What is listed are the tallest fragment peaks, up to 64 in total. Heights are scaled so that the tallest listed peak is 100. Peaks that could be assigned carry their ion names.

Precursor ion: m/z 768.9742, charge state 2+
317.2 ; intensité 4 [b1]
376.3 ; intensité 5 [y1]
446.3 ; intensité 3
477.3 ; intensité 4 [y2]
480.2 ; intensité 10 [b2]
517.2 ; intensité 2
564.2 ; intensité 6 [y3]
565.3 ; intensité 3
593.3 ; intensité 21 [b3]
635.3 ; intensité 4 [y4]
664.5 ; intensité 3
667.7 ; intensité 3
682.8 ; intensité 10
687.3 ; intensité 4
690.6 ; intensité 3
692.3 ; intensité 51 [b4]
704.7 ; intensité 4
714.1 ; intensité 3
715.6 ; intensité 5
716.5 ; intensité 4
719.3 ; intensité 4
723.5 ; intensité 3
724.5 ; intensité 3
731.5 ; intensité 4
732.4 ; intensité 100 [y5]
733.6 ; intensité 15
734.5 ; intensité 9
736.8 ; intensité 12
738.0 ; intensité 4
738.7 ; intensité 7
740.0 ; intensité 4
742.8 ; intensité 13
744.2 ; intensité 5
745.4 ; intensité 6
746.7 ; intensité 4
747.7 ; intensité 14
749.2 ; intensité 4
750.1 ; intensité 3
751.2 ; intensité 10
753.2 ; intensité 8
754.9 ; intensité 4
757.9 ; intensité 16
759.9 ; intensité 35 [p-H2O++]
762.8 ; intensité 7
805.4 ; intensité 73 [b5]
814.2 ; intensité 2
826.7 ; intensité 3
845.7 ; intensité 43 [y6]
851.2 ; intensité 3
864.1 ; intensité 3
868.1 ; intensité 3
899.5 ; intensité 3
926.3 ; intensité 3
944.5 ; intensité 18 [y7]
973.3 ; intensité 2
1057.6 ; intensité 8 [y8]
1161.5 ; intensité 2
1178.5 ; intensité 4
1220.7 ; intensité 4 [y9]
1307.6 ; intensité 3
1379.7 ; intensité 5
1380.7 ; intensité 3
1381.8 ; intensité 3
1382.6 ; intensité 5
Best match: [TMT6plex]-SYLVLPASTK[TMT6plex]
Conf.: confident
Molecular formula: C66[13C]8H123N13[15N]2O19
Mass error: +0.6 ppm
Matched intensity: 60%
Backbone bonds with an ion: 9 of 9
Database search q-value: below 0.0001

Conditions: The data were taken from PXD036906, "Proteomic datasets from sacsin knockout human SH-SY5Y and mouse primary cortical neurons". Source organism: Mus musculus. Digestion enzyme: trypsin. Ions fragmented via CID. MS2 resolution: low (0.5 m/z tolerance).